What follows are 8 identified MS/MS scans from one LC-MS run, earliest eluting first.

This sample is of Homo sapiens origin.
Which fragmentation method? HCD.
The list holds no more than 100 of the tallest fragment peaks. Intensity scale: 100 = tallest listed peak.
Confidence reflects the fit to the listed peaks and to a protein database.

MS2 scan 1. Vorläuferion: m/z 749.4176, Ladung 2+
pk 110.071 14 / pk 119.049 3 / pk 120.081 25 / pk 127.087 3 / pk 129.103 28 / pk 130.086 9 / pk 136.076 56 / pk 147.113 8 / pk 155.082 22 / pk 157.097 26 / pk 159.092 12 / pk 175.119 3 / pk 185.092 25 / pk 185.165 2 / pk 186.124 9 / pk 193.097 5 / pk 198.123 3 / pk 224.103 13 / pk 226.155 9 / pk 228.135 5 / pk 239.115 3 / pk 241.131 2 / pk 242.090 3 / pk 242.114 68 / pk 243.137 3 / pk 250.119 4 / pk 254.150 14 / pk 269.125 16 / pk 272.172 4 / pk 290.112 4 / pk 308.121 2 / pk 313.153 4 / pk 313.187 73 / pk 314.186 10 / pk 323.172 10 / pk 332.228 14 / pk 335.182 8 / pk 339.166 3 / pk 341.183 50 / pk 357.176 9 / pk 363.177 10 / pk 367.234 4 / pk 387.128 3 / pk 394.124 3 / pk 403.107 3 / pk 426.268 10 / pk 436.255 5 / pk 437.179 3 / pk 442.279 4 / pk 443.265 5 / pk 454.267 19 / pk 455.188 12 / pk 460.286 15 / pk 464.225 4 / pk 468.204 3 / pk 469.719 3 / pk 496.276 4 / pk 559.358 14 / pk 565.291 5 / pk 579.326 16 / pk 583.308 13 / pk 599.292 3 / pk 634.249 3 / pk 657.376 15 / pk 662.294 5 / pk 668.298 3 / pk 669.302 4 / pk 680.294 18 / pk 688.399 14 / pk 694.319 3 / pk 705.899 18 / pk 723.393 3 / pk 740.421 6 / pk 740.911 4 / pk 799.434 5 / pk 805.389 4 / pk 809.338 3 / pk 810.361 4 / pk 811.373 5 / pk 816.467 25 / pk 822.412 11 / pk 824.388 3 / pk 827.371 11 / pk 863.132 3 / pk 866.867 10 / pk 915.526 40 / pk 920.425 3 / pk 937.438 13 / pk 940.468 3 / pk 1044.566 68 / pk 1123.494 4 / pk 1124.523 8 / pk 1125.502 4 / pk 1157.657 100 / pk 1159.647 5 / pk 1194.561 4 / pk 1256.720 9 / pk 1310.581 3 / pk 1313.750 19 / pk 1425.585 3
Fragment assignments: y1 +K 147.113; y3 +GK 332.228; y4 +Q 460.286; y5 +V 559.358; y6 +E 688.399; y7 +Q 816.467; y8 +V 915.526; y9 +E 1044.566; y10 +I 1157.657; y10 2+ 579.326; y11 +V 1256.720; y12 +G 1313.750; y12 2+ 657.376; y13 2+ +P 705.899; b2 +SP 185.092; b3 +G 242.114; b4 +V 341.183; b5 +I 454.267; b6 +E 583.308; y1-H2O 129.103; y1-NH3 130.086; y4-H2O 442.279; y4-NH3 443.265; y7-NH3 799.434; b3-H2O 224.103; b4-H2O 323.172; b5-H2O 436.255; b6-H2O 565.291; a2 157.097; a4 313.187; a5 426.268; precursor-H2O 2+ 740.421; precursor-NH3 2+ 740.911; PG-CO internal 127.087; PG internal 155.082; GK internal 186.124; VQ internal 228.135; PGV internal 254.150; EVQ-H2O internal 339.166; EVQ internal 357.176; PGVI internal 367.234; PGVIE internal 496.276
Sequences that fit: {"SPGVIEVQEVQGKK": 0.99}
Calculated mass: 1496.8199 Da
Precursor mass error: +0.5 ppm
Observed mass: 1496.821 Da

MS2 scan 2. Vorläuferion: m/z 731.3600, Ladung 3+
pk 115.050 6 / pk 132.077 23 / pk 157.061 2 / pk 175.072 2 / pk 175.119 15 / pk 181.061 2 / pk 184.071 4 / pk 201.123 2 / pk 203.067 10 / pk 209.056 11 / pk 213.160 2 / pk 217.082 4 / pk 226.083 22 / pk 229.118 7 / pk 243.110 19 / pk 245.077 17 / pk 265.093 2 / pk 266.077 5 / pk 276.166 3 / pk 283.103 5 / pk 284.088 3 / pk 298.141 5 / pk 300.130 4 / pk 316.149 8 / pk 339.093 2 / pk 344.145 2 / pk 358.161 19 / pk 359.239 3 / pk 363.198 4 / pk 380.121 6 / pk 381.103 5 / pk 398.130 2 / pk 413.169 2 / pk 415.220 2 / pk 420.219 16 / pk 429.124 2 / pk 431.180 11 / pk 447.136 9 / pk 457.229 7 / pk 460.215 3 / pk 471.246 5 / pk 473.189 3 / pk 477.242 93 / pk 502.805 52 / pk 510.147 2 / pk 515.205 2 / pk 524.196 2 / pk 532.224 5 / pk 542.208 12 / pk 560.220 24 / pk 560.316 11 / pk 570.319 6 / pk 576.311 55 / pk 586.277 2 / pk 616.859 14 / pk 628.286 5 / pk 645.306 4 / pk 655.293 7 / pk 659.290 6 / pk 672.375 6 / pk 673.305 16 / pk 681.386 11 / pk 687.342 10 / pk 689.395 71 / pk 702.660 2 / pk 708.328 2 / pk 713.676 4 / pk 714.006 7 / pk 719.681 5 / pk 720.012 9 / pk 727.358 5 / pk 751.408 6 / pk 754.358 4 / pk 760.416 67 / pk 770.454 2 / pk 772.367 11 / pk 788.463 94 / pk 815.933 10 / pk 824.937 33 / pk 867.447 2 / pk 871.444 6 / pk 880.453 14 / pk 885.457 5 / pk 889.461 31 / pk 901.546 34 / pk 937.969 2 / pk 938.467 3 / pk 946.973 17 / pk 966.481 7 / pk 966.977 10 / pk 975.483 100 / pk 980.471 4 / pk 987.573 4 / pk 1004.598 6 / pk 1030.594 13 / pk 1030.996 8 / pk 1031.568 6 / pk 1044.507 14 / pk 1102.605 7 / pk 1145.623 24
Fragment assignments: y8 1004.598; y8 2+ 502.805; y9 2+ +D 560.316; y10 2+ +I 616.859; y11 2+ +E 681.386; y13 2+ +GT 760.416; y14 2+ +E 824.937; y15 2+ +E 889.461; y16 2+ +D 946.973; y17 2+ +G 975.483; b2 +NQ 243.110; b3 +G 300.130; y2-NH3 229.118; y8-NH3 987.573; y9-NH3 1102.605; y11-H2O 2+ 672.375; y13-H2O 2+ 751.408; y14-H2O 2+ 815.933; y15-H2O 2+ 880.453; y16-H2O 2+ 937.969; y16-NH3 2+ 938.467; y17-H2O 2+ 966.481; y17-NH3 2+ 966.977; y18-NH3 2+ 1030.996; b2-NH3 226.083; b3-NH3 283.103; b4-NH3 398.130; EID internal 358.161
Sequences that fit: {"NQGDEEGTEIDTLQFRLQV": 0.90}
Calculated mass: 2191.0393 Da
Precursor mass error: +8.6 ppm
Observed mass: 2191.058 Da

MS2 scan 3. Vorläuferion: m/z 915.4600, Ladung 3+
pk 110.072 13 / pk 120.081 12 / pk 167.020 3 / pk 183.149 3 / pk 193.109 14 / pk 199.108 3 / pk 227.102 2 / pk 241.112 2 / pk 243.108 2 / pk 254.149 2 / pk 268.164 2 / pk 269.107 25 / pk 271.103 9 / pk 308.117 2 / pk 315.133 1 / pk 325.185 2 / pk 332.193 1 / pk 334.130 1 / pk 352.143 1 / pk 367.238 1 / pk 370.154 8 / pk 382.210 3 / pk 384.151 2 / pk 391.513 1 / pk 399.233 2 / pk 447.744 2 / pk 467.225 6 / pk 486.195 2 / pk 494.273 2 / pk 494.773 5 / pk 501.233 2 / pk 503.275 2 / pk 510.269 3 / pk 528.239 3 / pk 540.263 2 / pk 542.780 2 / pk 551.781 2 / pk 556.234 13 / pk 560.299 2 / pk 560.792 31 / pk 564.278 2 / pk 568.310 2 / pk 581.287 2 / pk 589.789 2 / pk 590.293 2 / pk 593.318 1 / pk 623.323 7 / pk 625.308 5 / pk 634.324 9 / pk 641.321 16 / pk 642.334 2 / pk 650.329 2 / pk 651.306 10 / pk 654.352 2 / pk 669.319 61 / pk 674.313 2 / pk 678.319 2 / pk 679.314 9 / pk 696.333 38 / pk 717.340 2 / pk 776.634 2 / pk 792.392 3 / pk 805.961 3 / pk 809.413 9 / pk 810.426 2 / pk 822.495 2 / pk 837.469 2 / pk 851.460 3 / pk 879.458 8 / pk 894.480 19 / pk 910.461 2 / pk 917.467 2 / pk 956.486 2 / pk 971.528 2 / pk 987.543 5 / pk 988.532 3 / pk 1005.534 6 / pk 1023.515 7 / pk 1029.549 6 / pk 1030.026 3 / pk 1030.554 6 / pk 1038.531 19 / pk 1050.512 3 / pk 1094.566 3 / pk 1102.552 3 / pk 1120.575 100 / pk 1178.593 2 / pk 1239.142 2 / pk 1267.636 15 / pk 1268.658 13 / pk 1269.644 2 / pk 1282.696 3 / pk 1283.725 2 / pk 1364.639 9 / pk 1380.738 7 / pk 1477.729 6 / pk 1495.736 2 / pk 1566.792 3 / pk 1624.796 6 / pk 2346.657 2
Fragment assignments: y2 +HD 271.103; y4 +PV 467.225; y5 +R 623.323; y8 +GTI 894.480; y8 2+ 447.744; y9 +E 1023.515; y10 +P 1120.575; y10 2+ 560.792; y11 +F 1267.636; y11 2+ 634.324; y12 +L 1380.738; y14 +AD 1566.792; y19 2+ 1038.531; b2 +HM 269.107; b3 +T 370.154; b4 +W 556.234; b5 +I 669.319; b7 +PL 879.458; b9 +GN 1050.512; b10 2+ +Q 589.789; b11 2+ +A 625.308; b12 +D 1364.639; b13 +L 1477.729; b14 +F 1624.796; y10-H2O 1102.552; y10-H2O 2+ 551.781; y19-NH3 2+ 1030.026; b3-H2O 352.143; b5-H2O 651.306; b12-NH3 2+ 674.313; a2 241.112; a4 528.239; a5 641.321; a7 851.460; PE-CO internal 199.108; PE internal 227.102; NQ internal 243.108; PLG internal 268.164; QAD internal 315.133; PLGN internal 382.210; PLGNQ internal 510.269; imm(H) 110.072; imm(F) 120.081; b10 2+ isotope 590.293
Sequences that fit: {"HMTWIPLGNQADLFPEGTIRPVHD": 0.99}
Calculated mass: 2743.3541 Da
Precursor mass error: +1.5 ppm
Observed mass: 2743.358 Da

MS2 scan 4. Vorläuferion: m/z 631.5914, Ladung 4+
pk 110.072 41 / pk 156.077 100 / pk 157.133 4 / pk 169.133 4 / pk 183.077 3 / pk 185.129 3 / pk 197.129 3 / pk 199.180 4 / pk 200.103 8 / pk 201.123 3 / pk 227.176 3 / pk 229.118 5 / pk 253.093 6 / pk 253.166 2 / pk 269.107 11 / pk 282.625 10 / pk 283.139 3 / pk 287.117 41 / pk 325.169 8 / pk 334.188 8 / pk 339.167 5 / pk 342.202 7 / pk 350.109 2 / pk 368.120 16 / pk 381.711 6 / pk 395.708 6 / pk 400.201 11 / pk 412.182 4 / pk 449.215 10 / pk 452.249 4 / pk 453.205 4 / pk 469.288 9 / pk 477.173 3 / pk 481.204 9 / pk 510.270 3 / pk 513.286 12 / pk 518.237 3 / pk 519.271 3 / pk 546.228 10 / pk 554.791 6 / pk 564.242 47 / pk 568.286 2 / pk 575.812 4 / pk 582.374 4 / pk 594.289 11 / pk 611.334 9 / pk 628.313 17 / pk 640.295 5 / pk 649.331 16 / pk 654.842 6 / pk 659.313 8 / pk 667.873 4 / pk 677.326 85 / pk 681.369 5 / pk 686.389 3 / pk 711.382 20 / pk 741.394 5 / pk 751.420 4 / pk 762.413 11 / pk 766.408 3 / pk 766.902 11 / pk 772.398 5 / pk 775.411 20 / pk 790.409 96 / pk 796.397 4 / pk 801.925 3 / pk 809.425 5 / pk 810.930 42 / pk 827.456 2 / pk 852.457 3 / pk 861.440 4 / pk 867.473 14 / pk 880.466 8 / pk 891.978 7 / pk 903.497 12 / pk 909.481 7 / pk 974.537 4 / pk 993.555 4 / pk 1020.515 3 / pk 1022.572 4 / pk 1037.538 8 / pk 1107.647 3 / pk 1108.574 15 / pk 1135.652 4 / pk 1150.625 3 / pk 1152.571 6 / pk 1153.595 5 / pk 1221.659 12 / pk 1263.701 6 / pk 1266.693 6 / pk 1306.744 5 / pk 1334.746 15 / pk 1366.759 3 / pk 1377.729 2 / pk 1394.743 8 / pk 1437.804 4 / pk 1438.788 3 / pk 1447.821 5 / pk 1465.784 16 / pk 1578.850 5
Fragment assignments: y1 +H 156.077; y2 +M 287.117; y3 +L 400.201; y4 +L 513.286; y5 +D 628.313; y6 +I 741.394; y10 1152.571; y11 2+ +R 654.842; y12 2+ +L 711.382; y13 2+ +Q 775.411; y14 2+ +A 810.930; y15 2+ +I 867.473; b2 +PV 197.129; b3 +H 334.188; b4 +D 449.215; b5 +D 564.242; b5 2+ 282.625; b6 +I 677.326; b6 2+ 339.167; b7 +L 790.409; b7 2+ 395.708; b8 +I 903.497; b8 2+ 452.249; b9 +A 974.537; b12 2+ +QLR 686.389; b15 2+ +PGQ 827.456; b16 2+ +E 891.978; y2-H2O 269.107; y13-H2O 2+ 766.408; y13-NH3 2+ 766.902; y14-H2O 2+ 801.925; b5-H2O 546.228; b6-H2O 659.313; b7-H2O 772.398; a2 169.133; a6 649.331; a7 762.413; IA-CO internal 157.133; IA internal 185.129; IL-CO internal 199.180; AQ internal 200.103; DI-CO internal 201.123; IL internal 227.176; DI internal 229.118; HD internal 253.093; PGQ internal 283.139; DIL internal 342.202; HDD internal 368.120; PGQE internal 412.182; AQLR internal 469.288; HDDI internal 481.204; PGQEID internal 640.295; imm(H) 110.072
Sequences that fit: {"PVHDDILIAQLRPGQEIDLLMH": 0.99}
Calculated mass: 2522.3315 Da
Precursor mass error: +2.0 ppm
Observed mass: 2522.336 Da

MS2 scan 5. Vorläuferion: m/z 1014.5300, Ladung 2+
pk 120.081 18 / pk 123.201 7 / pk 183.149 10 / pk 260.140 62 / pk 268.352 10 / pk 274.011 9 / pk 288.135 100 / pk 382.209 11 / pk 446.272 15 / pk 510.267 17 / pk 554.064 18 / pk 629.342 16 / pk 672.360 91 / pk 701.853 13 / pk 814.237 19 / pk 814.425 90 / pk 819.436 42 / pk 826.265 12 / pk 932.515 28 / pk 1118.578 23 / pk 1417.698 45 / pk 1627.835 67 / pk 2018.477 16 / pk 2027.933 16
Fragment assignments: y4 446.272; y6 +PE 672.360; y7 +F 819.436; y8 +L 932.515; y10 +AD 1118.578; y13 +GNQ 1417.698; y15 +PL 1627.835; y15 2+ 814.425; b2 +TW 288.135; a2 260.140; PLGN internal 382.209; PLGNQ internal 510.267; imm(F) 120.081
Sequences that fit: {"TWIPLGNQADLFPEGTIR": 0.90}
Calculated mass: 2027.0476 Da
Precursor mass error: -1.1 ppm
Observed mass: 2027.045 Da

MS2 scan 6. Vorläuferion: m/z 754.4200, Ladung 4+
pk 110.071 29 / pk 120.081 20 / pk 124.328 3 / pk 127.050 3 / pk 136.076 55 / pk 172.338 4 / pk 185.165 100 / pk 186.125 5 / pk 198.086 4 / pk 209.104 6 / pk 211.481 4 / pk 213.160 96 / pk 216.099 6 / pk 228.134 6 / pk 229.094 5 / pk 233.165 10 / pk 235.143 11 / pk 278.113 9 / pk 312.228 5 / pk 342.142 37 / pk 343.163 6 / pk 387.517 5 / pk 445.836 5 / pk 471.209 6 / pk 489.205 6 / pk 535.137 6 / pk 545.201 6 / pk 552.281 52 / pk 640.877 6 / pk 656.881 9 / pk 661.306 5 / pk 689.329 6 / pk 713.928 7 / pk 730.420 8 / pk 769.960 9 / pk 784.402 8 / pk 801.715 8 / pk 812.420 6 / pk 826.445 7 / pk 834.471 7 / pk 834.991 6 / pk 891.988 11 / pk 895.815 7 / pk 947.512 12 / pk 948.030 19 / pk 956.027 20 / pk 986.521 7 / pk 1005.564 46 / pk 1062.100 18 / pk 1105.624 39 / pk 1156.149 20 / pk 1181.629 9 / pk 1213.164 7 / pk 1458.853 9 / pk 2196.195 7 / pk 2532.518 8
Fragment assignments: y3 +HAD 342.142; y5 +PI 552.281; y12 2+ 656.881; y14 2+ +IL 769.960; y15 2+ +E 834.471; y16 2+ +D 891.988; y17 2+ +Q 956.027; y18 2+ +V 1005.564; y19 2+ +I 1062.100; y20 2+ +S 1105.624; y21 2+ +T 1156.149; y22 2+ +N 1213.164; b2 +VL 213.160; b3 +V 312.228; y17-NH3 2+ 947.512; b9-H2O 986.521; a2 185.165; NT-H2O internal 198.086; AH internal 209.104; NT internal 216.099; VQ internal 228.134; NN internal 229.094; YN internal 278.113; VQD internal 343.163; imm(H) 110.071; imm(Y) 136.076
Sequences that fit: {"VLVYNNTSIVQDEILAHRLGLIPIHAD picked at isotope +1": 0.90}
Calculated mass: 3012.6397 Da
Observed mass: 3013.651 Da (M+1 peak)

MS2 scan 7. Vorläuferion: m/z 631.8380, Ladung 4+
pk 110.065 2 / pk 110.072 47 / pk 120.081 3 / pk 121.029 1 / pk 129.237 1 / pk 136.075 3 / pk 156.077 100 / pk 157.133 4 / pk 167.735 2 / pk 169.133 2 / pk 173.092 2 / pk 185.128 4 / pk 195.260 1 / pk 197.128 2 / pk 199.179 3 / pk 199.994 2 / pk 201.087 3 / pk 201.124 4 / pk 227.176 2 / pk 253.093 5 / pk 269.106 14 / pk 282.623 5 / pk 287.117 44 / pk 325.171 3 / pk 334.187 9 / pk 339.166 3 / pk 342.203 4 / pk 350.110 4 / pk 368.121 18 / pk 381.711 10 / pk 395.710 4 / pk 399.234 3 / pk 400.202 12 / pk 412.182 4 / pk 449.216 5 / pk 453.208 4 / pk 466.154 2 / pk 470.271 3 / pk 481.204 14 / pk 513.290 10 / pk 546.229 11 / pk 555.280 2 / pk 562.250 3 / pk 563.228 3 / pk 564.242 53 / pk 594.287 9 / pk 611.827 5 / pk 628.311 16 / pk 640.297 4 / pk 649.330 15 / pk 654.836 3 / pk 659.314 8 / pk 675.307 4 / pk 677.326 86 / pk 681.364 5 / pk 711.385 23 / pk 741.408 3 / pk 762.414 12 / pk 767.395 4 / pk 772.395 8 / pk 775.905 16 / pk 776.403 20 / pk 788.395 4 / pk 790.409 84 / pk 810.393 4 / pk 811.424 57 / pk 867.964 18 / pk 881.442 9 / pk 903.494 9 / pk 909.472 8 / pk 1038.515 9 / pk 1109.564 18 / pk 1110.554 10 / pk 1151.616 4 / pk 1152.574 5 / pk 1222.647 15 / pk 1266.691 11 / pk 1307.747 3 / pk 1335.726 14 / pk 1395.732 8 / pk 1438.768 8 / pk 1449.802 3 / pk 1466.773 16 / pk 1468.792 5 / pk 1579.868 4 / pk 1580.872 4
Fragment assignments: y1 +H 156.077; y2 +M 287.117; y3 +L 400.202; y4 +L 513.290; y5 +D 628.311; y10 1152.574; y11 2+ +R 654.836; y12 2+ +L 711.385; y13 2+ +Q(+0.98) 775.905; y14 2+ +A 811.424; y15 2+ +I 867.964; b2 +PV 197.128; b3 +H 334.187; b4 +D 449.216; b5 +D 564.242; b5 2+ 282.623; b6 +I 677.326; b6 2+ 339.166; b7 +L 790.409; b7 2+ 395.710; b8 +I 903.494; y2-H2O 269.106; y13-NH3 2+ 767.395; b5-H2O 546.229; b6-H2O 659.314; b7-H2O 772.395; a2 169.133; a6 649.330; a7 762.414; IA-CO internal 157.133; AQ(+0.98)-CO internal 173.092; IA internal 185.128; IL-CO internal 199.179; AQ(+0.98) internal 201.087; IL internal 227.176; HD internal 253.093; DIL internal 342.203; HDD internal 368.121; Q(+0.98)LR internal 399.234; PGQE internal 412.182; AQ(+0.98)LR internal 470.271; HDDI internal 481.204; PGQEID internal 640.297; imm(H) 110.072; y13 2+ isotope 776.403
Sequences that fit: {"PVHDDILIAQ(+0.98)LRPGQEIDLLMH": 0.99}
Calculated mass: 2523.3155 Da
Precursor mass error: +2.9 ppm
Observed mass: 2523.323 Da

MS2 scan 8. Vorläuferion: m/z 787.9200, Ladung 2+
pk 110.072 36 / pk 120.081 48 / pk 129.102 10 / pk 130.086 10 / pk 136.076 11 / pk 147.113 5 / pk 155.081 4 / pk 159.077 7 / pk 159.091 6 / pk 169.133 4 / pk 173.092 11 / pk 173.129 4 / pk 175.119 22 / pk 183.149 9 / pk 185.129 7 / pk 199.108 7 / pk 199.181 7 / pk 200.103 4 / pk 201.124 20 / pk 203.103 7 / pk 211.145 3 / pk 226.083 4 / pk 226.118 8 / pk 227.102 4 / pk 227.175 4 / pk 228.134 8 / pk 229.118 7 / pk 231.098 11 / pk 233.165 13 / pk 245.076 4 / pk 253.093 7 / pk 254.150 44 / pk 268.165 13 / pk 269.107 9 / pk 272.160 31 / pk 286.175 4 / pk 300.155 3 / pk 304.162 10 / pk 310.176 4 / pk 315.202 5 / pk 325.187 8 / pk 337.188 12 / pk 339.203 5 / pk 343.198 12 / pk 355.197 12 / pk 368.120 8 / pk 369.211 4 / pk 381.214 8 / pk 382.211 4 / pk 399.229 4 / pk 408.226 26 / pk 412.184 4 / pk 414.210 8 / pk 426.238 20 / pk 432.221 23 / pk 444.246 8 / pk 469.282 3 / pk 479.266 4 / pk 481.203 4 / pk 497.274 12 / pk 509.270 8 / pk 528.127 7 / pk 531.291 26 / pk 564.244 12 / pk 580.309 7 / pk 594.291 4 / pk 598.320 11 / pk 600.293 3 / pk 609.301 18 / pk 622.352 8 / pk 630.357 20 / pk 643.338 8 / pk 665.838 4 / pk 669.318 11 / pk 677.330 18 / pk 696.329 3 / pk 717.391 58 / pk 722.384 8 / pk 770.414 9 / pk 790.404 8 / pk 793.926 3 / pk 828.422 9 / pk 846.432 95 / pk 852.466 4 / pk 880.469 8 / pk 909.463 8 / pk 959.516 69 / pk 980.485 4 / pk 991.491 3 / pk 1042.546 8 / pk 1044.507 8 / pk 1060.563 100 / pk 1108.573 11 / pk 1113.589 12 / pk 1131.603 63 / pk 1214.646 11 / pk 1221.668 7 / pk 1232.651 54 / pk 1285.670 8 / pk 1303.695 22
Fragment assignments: y1 +R 175.119; y2 +E 304.162; y3 +Q 432.221; y4 +V 531.291; y5 +V 630.357; y6 +S 717.391; y7 +E 846.432; y8 +L 959.516; y9 +T 1060.563; y10 +A 1131.603; y11 +T 1232.651; y12 +A 1303.695; b2 +AS 159.077; b3 +L 272.160; b4 +A 343.198; b5 +T 444.246; y3-H2O 414.210; y7-H2O 828.422; y9-H2O 1042.546; y10-H2O 1113.589; y11-H2O 1214.646; y12-H2O 1285.670; y12-H2O 2+ 643.338; b3-H2O 254.150; b4-H2O 325.187; b5-H2O 426.238; b6-H2O 497.274; b7-H2O 598.320; a4 315.202; AT-H2O internal 155.081; AT internal 173.092; SL-CO internal 173.129; LA internal 185.129; SL internal 201.124; VQ internal 228.134; LAT-H2O internal 268.165; LAT internal 286.175
Sequences that fit: {"ASLATATLESVVQER": 0.90}
Calculated mass: 1573.8312 Da
Precursor mass error: -3.6 ppm
Observed mass: 1573.825 Da